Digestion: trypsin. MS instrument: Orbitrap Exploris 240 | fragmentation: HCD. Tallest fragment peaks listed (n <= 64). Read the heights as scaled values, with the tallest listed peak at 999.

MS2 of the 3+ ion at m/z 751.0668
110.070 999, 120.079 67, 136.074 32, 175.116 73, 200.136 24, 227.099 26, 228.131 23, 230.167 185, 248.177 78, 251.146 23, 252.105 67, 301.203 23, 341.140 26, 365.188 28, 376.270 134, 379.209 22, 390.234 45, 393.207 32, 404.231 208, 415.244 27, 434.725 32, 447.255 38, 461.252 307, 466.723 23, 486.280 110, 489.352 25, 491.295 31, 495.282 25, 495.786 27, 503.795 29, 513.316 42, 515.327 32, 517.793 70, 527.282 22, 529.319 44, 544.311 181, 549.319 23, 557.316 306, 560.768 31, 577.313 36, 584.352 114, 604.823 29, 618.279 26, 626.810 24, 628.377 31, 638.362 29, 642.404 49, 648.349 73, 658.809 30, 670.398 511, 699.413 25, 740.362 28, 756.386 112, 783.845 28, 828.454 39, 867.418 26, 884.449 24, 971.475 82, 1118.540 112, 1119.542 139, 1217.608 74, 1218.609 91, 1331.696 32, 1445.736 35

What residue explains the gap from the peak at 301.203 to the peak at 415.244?
The separation is 114.041, consistent with asparagine (N) at residue mass 114.043.

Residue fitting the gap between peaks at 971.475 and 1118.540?
Measured gap 147.065 versus residue mass 147.068: a match to phenylalanine (F).

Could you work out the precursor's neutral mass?
2250.179 Da; that is (m/z − 1.00728) times 3.

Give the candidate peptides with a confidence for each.
[TMT6plex]-ANAALHNIVFSQPDQGLAR
ID confidence: firm, 99%

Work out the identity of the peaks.
imm(H) (110.070); imm(F) (120.079); y1 (175.116); int NI-CO (200.136); int NI (228.131); tag ion (230.167); int LH (251.146); int HN (252.105); b1 (301.203); int QPD (341.140); int LHN (365.188); b6++ (404.231); b2 (415.244); int IVFS (447.255); b7++ (461.252); b3 (486.280); b8++ (517.793); y5-NH3 (527.282); a4 (529.319); y5 (544.311); b4 (557.316); a5 (642.404); b5 (670.398); y7 (756.386); y8-NH3 (867.418); y8 (884.449); y9 (971.475); y10 (1118.540); y10 isotope (1119.542); y11 (1217.608); y11 isotope (1218.609)

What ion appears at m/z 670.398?
At m/z 670.398: b5, corresponding to the first 5 residues (ANAAL), charge 1+.

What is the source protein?
Adenomatous polyposis coli protein 2 (Apc2, Q9Z1K7), residues 346 to 364.